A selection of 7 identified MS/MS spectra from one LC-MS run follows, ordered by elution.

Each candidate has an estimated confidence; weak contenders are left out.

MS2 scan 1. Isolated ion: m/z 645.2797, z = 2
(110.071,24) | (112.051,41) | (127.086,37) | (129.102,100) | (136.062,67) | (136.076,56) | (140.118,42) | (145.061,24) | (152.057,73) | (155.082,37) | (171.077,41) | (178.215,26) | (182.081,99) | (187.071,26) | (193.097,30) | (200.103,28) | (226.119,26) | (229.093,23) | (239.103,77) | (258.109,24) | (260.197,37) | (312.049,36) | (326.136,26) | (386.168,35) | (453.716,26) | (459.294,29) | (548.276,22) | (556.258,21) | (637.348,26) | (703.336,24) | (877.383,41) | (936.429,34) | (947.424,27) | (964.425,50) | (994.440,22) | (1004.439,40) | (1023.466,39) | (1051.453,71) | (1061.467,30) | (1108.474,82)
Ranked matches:
* GGGGGGGRFSSSSGY (confidence 99%)
Modified residues: none
Backbone bonds with an ion: 9 of 14
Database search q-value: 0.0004
From protein: Keratin, type I cytoskeletal 9 (KRT9, P35527)
Taxon: Homo sapiens
Ions assigned:
ion	m/z
y1 +Y	182.081
y2 +G	239.103
y3 +S	326.136
y9	947.424
y10 +G	1004.439
y11 +G	1061.467
b4	229.093
b8	556.258
b9 +F	703.336
b11 +SS	877.383
b12 +S	964.425
b13 +S	1051.453
b14 +G	1108.474
a12	936.429
a13	1023.466
internal SG	145.061
immonium Y	136.076

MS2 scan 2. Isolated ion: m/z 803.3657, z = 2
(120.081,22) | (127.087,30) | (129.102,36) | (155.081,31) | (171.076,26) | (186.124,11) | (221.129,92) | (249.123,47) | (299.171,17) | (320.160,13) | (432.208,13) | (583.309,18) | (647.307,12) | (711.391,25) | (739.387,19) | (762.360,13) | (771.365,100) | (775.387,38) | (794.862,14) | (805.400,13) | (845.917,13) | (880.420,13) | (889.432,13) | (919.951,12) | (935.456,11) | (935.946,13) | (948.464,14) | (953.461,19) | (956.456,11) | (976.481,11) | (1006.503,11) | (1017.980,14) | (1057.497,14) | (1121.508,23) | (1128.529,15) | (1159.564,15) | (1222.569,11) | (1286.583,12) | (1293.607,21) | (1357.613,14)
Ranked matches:
* TFATDDRKEGM(ox)TAF (confidence 90%)
Modified residues: oxidation on M11
Backbone bonds with an ion: 4 of 13
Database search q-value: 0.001
From protein: Enoyl-CoA hydratase, mitochondrial (ECHS1, P30084)
Taxon: Homo sapiens
Ions assigned:
ion	m/z
y11	1286.583
y12 +A	1357.613
b2 +TF	249.123
b3 +A	320.160
b8	935.456
b10 +EG	1121.508
y11-CH4SO	1222.569
y12-CH4SO	1293.607
a2	221.129
precursor-CH4SO^2+	771.365
precursor-NH3^2+	794.862
immonium F	120.081

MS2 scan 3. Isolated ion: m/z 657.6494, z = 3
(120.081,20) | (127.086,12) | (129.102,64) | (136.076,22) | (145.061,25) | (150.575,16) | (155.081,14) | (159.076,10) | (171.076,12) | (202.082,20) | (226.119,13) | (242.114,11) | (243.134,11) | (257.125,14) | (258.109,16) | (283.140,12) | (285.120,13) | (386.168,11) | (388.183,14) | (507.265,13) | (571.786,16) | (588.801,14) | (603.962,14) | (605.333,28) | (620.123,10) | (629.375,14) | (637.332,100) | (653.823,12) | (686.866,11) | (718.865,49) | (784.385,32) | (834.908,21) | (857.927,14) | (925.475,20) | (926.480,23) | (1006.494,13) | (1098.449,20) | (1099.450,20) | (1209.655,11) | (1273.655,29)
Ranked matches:
* SGGTTMYPGIADRM(ox)QKEI (confidence 90%)
Modified residues: oxidation on M14
Backbone bonds with an ion: 8 of 17
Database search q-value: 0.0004
Ions assigned:
ion	m/z
y8	1006.494
y10^2+ +GI	588.801
y11 +P	1273.655
y11^2+	637.332
y12^2+ +Y	718.865
y13^2+ +M	784.385
y14^2+ +T	834.908
b2 +SG	145.061
b3 +G	202.082
y2-H2O	243.134
y11-CH4SO	1209.655
y11-CH4SO^2+	605.333
y12-CH4SO^2+	686.866
b4-H2O	285.120
b5-H2O	386.168
internal PG-CO	127.086
internal PG	155.081
internal GT	159.076
immonium Y	136.076

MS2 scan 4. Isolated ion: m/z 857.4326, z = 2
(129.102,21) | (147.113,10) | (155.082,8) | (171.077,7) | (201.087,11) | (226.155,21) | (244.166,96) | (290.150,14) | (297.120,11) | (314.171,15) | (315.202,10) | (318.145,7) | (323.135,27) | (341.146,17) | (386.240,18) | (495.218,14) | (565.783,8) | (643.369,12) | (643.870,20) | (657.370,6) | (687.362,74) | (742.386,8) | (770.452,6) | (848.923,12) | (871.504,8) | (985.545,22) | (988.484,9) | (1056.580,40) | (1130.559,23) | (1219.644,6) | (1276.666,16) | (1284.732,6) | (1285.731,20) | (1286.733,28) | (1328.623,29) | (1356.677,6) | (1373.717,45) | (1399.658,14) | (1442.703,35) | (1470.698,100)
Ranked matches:
* (pyro)-QTQPGYANTLRDAAPK (confidence 99%)
Modified residues: cyclisation to pyroglutamate on the N-terminus
Backbone bonds with an ion: 12 of 15
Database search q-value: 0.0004
From protein: Solute carrier family 25 member 3 (SLC25A3, Q00325)
Taxon: Homo sapiens
Ions assigned:
ion	m/z
y1 +K	147.113
y2 +P	244.166
y3 +A	315.202
y4 +A	386.240
y6 +RD	657.370
y7 +L	770.452
y8 +T	871.504
y9 +N	985.545
y10 +A	1056.580
y11 +Y	1219.644
y12 +G	1276.666
y13 +P	1373.717
y13^2+	687.362
b3 +(pyro)-QTQ	341.146
b5 +PG	495.218
b12	1328.623
b13 +A	1399.658
b14 +A	1470.698
y1-H2O	129.102
y2-H2O	226.155
y14-H2O^2+	742.386
b3-H2O	323.135
a14	1442.703
precursor-NH3^2+	848.923
internal PG	155.082
internal PGY	318.145

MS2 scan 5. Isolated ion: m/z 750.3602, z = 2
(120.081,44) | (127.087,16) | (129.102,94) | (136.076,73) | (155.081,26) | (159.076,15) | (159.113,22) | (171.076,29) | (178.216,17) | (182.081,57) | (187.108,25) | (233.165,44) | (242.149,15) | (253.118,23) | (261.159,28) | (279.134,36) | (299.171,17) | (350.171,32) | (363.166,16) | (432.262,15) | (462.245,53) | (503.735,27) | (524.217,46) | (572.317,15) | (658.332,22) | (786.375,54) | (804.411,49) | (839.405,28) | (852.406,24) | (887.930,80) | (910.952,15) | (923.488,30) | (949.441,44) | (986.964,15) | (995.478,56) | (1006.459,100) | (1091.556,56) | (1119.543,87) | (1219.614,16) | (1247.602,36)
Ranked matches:
* GSGRELGEYGLQAY (confidence 90%)
Modified residues: none
Backbone bonds with an ion: 6 of 13
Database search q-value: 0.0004
From protein: Aldehyde dehydrogenase, mitochondrial (ALDH2, P05091)
Taxon: Homo sapiens
Ions assigned:
ion	m/z
y1 +Y	182.081
y2 +A	253.118
b8	786.375
b9 +Y	949.441
b10 +G	1006.459
b10^2+	503.735
b11 +L	1119.543
b12 +Q	1247.602
y3-H2O	363.166
y9-H2O	995.478
a11	1091.556
a12	1219.614
internal GLQ	299.171
immonium Y	136.076

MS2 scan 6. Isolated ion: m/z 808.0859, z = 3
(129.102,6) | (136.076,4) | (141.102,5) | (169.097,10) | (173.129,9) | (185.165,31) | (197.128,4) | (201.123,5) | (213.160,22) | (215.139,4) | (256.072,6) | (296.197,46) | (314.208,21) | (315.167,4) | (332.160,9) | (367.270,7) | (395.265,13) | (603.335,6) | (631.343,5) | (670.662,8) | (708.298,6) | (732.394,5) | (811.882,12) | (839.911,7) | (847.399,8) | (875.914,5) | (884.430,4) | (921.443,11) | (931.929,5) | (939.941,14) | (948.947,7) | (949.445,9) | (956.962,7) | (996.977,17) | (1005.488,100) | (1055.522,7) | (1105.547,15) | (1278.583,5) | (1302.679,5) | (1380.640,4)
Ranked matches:
* VITVPAYFNDSQRQATKDAGQI (confidence 90%)
Modified residues: none
Backbone bonds with an ion: 9 of 21
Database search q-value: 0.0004
From protein: Stress-70 protein, mitochondrial (HSPA9, P38646)
Taxon: Homo sapiens
Ions assigned:
ion	m/z
y6	631.343
y7 +T	732.394
y12	1302.679
y15^2+ +FND	839.911
y16^2+ +Y	921.443
y17^2+ +A	956.962
y18^2+ +P	1005.488
y20^2+ +TV	1105.547
b2 +VI	213.160
b3 +T	314.208
y18-NH3^2+	996.977
b3-H2O	296.197
b4-H2O	395.265
a2	185.165
internal PA-CO	141.102
internal PA	169.097
internal TV-CO	173.129
internal VP	197.128
internal TV	201.123
internal IT	215.139
internal KDA	315.167
internal PAY	332.160
internal PAYFND	708.298
immonium Y	136.076

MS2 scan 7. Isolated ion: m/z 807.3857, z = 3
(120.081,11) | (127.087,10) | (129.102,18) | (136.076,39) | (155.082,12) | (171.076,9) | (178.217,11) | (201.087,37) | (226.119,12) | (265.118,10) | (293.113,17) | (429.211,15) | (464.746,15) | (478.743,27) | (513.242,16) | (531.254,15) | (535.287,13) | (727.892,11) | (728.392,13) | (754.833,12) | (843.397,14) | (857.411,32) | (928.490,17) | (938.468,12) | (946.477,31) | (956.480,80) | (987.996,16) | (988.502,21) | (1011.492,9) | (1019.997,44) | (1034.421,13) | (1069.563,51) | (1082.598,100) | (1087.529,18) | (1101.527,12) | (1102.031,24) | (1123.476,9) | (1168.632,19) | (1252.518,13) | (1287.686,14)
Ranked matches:
* IDQTRENVLVETLNHEM(ox)YEA (confidence 90%)
Modified residues: oxidation on M17
Backbone bonds with an ion: 8 of 19
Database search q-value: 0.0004
From protein: Amine oxidase [flavin-containing] B (MAOB, P27338)
Taxon: Homo sapiens
Ions assigned:
ion	m/z
y9	1123.476
y10 +E	1252.518
b7	857.411
b7^2+	429.211
b8 +V	956.480
b8^2+	478.743
b9 +L	1069.563
b9^2+	535.287
b10 +V	1168.632
b16^2+	946.477
b17^2+ +M(ox)	1019.997
b18^2+ +Y	1101.527
y2-H2O	201.087
b8-H2O	938.468
b17-NH3^2+	1011.492
a8	928.490
internal YE-CO	265.118
internal YE	293.113
immonium Y	136.076
b18^2+ iso1	1102.031

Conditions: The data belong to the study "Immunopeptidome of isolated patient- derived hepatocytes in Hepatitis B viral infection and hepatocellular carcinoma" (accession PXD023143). The sample analysed here came from Homo sapiens. The study maps HLA class I peptides presented by primary hepatocytes isolated from liver tissue of patients with HBV infection and/or hepatocellular carcinoma, to find HBV-derived and tumour-associated antigen peptides for immunotherapy. Hepatocytes from tumour-free and tumour tissues were isolated without perfusion, HLA-I complexes were immunoprecipitated, and the eluted peptides were identified by LC-MS/MS. The sample: extract: HLA-I bound peptides (immunoprecipitation). The samples were not digested with a protease. The fragmentation method was HCD, and the measurements were made on Orbitrap Fusion Lumos.